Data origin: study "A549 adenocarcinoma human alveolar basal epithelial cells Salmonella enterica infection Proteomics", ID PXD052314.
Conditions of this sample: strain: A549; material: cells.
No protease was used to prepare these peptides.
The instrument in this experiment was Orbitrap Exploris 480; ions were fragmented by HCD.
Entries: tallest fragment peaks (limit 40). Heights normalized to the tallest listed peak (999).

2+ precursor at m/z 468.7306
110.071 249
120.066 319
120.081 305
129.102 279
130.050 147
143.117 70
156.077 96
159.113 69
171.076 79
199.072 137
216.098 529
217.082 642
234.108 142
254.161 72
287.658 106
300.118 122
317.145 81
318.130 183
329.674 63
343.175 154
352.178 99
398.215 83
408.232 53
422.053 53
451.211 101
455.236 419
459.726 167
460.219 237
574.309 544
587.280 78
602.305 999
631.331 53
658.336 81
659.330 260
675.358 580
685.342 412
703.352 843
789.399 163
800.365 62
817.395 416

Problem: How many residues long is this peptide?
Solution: Length: 9 residues.

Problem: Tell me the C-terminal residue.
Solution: Threonine (T).

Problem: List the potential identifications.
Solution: RPGSGFTNT
Confidence: confident, 99%
Other possibilities: none found

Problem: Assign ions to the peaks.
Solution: 120.066 y1, 120.081 immonium F, 216.098 y2-H2O, 217.082 y2-NH3, 234.108 y2, 254.161 b2, 317.145 y3-H2O, 318.130 y3-NH3, 343.175 b7-H2O^2, 352.178 b7^2, 398.215 b4, 455.236 b5, 459.726 precursor-H2O^2, 460.219 precursor-NH3^2, 574.309 a6, 602.305 b6, 675.358 a7, 685.342 b7-H2O, 703.352 b7, 789.399 a8, 800.365 b8-NH3, 817.395 b8

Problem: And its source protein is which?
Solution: Pyruvate kinase PKM (PKM, P14618, Homo sapiens), residues 516 to 524.

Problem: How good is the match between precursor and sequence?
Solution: The mass error is +0.6 ppm, as the calculated m/z is 468.7303.

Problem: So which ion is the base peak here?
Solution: You are looking at b6 at m/z 602.305, which corresponds to the first 6 residues (RPGSGF), charge 1+.

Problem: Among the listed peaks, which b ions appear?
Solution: b2, b4, b5, b6, b7 and b8.